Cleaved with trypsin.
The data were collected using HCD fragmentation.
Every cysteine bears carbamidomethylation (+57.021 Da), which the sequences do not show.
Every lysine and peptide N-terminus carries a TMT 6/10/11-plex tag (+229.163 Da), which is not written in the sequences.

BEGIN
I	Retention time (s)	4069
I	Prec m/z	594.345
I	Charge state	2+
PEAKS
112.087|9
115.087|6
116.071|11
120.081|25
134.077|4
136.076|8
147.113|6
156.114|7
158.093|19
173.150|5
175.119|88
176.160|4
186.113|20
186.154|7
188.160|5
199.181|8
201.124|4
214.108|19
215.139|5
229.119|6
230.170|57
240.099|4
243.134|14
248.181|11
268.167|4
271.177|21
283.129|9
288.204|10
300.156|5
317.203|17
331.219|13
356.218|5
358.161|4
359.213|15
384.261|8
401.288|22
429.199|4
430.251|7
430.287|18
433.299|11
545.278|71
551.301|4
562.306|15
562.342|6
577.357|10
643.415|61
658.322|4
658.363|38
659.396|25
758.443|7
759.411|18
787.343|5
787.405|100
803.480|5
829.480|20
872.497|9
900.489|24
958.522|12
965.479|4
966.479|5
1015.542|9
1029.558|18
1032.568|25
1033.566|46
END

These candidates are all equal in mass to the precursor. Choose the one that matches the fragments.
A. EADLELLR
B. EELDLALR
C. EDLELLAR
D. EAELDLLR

The answer is EADLELLR, option A. Count the b and y ions that match: 12 for A, 5 for B, 3 for C and 9 for D.

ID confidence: 99%
Annotation:
112.087  Imm-R-17
158.093  y(1)-17
175.119  y(1)
201.124  int(DL-28)
215.139  int(LE-28)
229.119  int(DL)
230.170  whole tag
243.134  int(LE)
271.177  y(2)-17
288.204  y(2)
300.156  int(ADL)
331.219  a(1)
356.218  int(LEL)
358.161  int(DLE)
359.213  b(1)
384.261  y(3)-17
401.288  y(3)
429.199  int(ADLE)
430.251  b(2)
545.278  b(3)
643.415  y(5)
658.363  b(4)
758.443  y(6)
759.411  a(5)
787.405  b(5)
829.480  y(7)
872.497  a(6)
900.489  b(6)